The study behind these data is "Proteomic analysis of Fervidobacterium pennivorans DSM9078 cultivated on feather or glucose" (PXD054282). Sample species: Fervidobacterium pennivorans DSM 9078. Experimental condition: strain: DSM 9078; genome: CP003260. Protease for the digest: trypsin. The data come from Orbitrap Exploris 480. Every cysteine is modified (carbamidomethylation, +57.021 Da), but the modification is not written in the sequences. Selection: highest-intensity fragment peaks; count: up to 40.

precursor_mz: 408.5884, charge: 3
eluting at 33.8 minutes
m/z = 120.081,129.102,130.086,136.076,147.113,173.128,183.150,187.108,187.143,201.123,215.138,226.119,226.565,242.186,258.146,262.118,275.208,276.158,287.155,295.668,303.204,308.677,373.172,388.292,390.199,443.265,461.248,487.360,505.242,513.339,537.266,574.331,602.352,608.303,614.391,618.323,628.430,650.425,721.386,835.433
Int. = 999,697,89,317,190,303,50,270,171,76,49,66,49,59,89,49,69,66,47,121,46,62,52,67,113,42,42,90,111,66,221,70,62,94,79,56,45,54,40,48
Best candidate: FKANIYVLKK
Estimated probability: 99%
Chemical formula: C60H98N14O13
Monoisotopic mass: 1222.7438 Da
Precursor error: -0.3 ppm
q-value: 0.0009
From protein: Elongation factor Tu (tuf, H9UD99)
Residues: 309-318
Labelled peaks: 120.081 immonium F | 129.102 y1-H2O | 130.086 y1-NH3 | 136.076 immonium Y | 147.113 y1 | 275.208 y2 | 388.292 y3 | 461.248 b4 | 487.360 y4 | 574.331 b5 | 650.425 y5
Likely also present: FDKNLAFNEK (3+), giving 276.158 y2 | 390.199 y3 | 505.242 b4 | 537.266 y4 | 608.303 y5 | 618.323 b5 | 721.386 y6 | 835.433 y7